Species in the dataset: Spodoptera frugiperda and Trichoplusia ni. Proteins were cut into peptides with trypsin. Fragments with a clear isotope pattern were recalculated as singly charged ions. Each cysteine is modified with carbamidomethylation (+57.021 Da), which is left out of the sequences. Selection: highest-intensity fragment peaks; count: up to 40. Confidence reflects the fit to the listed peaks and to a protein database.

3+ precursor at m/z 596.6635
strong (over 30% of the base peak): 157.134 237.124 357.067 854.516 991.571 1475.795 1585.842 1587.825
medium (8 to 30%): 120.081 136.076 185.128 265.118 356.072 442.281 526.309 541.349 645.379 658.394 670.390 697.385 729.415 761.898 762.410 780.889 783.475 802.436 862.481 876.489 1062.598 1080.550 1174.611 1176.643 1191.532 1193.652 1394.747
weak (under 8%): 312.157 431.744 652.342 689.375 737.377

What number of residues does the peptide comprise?
A total of 17 residues.

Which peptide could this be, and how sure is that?
ALQGELNAHALEVGPLR
Estimated confidence: 0.99

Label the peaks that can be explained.
ion	m/z
y4	442.281
y5	541.349
y6	670.390
y7	783.475
y8	854.516
y9	991.571
y10	1062.598
y11	1176.643
y12++	645.379
y14	1475.795
y15++	802.436
b2	185.128
y15-H2O	1585.842
a2	157.134

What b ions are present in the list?
b2.

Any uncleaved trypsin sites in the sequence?
No, none.